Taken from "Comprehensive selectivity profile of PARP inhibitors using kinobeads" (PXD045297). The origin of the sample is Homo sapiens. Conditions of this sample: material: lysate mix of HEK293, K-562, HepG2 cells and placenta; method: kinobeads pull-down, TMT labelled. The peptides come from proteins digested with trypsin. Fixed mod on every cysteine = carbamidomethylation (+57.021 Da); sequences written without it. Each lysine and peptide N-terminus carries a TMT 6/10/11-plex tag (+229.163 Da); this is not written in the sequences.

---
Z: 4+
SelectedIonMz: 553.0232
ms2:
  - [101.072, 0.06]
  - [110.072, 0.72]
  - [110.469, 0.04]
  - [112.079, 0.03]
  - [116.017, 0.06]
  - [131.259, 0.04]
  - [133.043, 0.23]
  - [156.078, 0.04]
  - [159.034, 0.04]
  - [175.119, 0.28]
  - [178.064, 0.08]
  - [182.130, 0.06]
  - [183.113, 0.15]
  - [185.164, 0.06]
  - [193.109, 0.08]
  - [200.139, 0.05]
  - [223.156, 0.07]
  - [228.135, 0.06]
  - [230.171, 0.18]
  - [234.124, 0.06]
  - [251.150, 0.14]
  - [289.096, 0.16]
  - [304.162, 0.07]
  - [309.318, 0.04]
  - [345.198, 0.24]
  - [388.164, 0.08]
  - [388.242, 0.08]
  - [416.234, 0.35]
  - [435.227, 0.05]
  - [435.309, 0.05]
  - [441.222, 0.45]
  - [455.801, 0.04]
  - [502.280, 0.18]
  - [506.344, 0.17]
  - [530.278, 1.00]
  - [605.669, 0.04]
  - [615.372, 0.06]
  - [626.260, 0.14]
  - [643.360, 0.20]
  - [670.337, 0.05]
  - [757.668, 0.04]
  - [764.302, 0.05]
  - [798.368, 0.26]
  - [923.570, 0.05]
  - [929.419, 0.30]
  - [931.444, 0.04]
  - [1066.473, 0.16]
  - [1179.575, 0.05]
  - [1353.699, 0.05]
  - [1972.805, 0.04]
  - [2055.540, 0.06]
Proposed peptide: DANLCQVIHMELDHER - 99%
Precursor mass error: +0.8 ppm
Matched intensity: 76%
Bonds covered: 11 of 15
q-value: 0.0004
Peptide ends: one end was not made by the enzyme
Stretches of unproven order: C5-Q6, V7-I8, E11-D13
Explained peaks: 530.278 -> b3, 110.072 -> H immonium, 441.222 -> y3, 416.234 -> b2, 929.419 -> y7, 175.119 -> y1, 798.368 -> y6, 345.198 -> b1, 133.043 -> C(cam) immonium, 643.360 -> b4, 502.280 -> a3, 230.171 -> intact tag, 1066.473 -> y8, 289.096 -> int(CQ), 251.150 -> int(IH), 388.164 -> int(NLC), 388.242 -> a2, 304.162 -> y2, 223.156 -> int(IH-CO), 228.135 -> int(NL), 101.072 -> Q immonium, 200.139 -> int(NL-CO), 931.444 -> b6